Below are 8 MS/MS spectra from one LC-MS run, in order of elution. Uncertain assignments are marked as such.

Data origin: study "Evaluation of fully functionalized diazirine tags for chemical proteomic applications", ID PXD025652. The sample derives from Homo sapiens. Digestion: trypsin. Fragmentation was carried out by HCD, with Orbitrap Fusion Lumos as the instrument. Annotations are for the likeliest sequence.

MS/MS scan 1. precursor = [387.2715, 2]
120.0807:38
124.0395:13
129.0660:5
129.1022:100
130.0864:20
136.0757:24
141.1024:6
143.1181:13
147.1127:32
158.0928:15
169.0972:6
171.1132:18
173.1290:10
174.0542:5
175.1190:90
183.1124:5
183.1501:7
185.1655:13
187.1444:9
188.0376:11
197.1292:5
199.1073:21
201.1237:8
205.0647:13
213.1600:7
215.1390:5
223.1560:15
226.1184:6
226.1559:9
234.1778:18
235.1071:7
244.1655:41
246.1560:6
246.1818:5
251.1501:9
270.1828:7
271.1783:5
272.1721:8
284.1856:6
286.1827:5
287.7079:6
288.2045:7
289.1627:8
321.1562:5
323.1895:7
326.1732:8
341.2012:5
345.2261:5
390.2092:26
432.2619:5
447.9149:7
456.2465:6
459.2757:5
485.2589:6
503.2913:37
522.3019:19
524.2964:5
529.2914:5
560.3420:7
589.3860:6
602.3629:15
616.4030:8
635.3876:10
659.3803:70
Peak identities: no assignments
Top candidate: not identified

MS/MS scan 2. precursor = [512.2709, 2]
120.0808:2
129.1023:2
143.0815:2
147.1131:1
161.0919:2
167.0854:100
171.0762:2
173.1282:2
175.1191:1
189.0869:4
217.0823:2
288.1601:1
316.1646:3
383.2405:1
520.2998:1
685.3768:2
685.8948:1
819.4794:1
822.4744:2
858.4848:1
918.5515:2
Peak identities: no assignments
Top candidate: not identified

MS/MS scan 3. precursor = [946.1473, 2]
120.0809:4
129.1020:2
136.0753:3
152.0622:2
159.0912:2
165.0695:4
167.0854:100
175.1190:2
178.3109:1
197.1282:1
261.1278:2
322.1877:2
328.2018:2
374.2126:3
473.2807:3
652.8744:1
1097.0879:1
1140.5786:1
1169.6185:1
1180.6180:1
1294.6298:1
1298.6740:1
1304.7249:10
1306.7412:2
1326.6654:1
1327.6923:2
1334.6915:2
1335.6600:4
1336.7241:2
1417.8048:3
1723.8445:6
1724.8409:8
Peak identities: no assignments
Top candidate: no reliable match

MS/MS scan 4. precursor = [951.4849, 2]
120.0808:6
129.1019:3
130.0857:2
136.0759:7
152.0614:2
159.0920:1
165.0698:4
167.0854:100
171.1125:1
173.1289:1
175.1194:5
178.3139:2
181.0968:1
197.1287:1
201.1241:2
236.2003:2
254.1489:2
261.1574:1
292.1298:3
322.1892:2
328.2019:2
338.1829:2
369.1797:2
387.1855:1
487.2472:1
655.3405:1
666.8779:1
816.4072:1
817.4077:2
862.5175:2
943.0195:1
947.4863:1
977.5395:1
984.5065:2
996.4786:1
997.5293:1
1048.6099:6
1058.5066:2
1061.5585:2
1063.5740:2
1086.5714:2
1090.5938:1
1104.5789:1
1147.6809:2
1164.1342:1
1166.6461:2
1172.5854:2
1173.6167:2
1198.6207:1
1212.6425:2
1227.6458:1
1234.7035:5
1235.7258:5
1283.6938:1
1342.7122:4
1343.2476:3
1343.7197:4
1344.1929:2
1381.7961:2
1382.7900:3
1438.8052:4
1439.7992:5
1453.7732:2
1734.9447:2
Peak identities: no assignments
Top candidate: not identified

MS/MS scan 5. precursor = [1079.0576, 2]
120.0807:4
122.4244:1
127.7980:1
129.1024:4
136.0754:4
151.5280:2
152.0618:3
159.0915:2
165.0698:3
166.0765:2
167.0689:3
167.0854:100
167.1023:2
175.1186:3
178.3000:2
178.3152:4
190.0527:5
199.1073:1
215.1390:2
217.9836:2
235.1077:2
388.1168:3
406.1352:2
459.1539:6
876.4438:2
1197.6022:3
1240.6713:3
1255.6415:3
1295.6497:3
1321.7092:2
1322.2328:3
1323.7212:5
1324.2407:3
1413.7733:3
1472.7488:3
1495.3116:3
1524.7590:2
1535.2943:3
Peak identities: no assignments
Top candidate: unassigned

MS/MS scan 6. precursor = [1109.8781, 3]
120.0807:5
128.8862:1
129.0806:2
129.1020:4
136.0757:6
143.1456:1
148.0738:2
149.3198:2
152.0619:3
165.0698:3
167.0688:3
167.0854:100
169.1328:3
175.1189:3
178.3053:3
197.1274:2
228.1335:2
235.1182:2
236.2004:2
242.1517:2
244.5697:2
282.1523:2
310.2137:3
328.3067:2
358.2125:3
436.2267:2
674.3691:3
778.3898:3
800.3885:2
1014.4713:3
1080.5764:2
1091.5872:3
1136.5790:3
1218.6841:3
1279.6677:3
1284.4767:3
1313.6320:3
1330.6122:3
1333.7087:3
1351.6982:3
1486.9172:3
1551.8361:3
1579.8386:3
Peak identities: no assignments
Top candidate: no confident match

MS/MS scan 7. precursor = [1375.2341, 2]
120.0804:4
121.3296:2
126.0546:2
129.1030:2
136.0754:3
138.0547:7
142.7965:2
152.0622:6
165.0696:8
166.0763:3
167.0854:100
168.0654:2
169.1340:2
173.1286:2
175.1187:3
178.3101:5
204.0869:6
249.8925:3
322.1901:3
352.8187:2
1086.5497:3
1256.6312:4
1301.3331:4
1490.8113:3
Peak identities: no assignments
Top candidate: none found

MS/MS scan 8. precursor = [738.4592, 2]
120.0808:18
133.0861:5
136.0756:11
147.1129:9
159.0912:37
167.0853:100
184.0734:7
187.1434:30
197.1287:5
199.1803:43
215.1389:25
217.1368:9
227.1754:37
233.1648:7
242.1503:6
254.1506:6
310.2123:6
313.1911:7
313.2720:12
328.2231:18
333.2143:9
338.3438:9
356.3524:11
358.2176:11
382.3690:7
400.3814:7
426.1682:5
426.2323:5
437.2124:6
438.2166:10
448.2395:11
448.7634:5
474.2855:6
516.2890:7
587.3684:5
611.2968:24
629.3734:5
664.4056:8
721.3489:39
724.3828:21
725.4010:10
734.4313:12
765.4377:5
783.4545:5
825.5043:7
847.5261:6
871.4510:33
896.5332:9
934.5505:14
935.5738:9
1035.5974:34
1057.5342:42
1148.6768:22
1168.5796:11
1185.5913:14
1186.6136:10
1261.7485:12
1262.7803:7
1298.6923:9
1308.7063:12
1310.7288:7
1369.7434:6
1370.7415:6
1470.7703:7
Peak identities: {"immonium F": 120.0808, "immonium W": 159.0912, "a2+": 187.1434, "b2-H2O+": 197.1287, "b2+": 215.1389, "b3-H2O+": 310.2123, "b3+": 328.2231, "y3+": 474.2855, "y4+": 587.3684, "y5+": 734.4313, "y6+": 847.5261, "y7+": 934.5505, "y8+": 1035.5974, "y9+": 1148.6768, "y10+": 1261.7485}
Top candidate: TLLLTSLFLWIR
Probability: 90%
Monoisotopic mass: 1474.8912 Da; Cleavages seen: 8 of 11; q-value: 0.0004; From protein: NADH-ubiquinone oxidoreductase chain 1 (MT-ND1, P03886)
Looks chimeric with: IIMIGTLTALQWFIYDSVK (3+), giving y1+ 147.1129, b2+ 227.1754, y3+ 333.2143, b3+ 358.2176, y4+ 448.2395, b6+ 629.3734, y6+ 724.3828, y7+ 871.4510, y8+ 1057.5342, y9+ 1185.5913, y12+ 1470.7703